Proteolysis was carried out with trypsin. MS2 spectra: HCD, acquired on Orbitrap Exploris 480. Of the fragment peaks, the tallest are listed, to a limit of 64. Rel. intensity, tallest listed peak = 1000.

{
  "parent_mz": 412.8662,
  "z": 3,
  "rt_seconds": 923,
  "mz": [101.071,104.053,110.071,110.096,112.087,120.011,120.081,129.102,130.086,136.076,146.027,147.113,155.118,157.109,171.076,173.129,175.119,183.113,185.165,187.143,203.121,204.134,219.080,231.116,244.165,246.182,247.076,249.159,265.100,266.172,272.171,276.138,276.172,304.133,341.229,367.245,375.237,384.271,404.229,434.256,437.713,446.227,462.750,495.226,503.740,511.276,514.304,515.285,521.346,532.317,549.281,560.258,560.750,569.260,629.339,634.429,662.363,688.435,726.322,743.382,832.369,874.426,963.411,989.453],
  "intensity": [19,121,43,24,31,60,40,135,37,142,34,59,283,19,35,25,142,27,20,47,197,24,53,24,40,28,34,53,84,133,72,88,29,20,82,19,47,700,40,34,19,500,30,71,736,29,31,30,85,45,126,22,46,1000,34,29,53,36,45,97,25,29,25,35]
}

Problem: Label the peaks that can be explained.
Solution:
| m/z | ion |
|---|---|
| 569.260 | y9^2 |
| 503.740 | y8^2 |
| 446.227 | y7^2 |
| 203.121 | a2 |
| 175.119 | y1 |
| 266.172 | y4^2 |
| 104.053 | immonium M |
| 743.382 | y6-17 |
| 495.226 | y8-17^2 |
| 219.080 | int(MD-28) |
| 375.237 | y3 |
| 560.750 | y9-17^2 |
| 989.453 | y8-17 |
| 247.076 | int(MD) |
| 629.339 | y5-17 |
| 112.087 | immonium R-17 |
| 874.426 | y7-17 |
| 231.116 | b2 |
| 560.258 | y9-18^2 |
| 437.713 | y7-17^2 |
| 157.109 | y1-18 |

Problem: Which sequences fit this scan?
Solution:
* VMDMNDRSLR - confident, 99%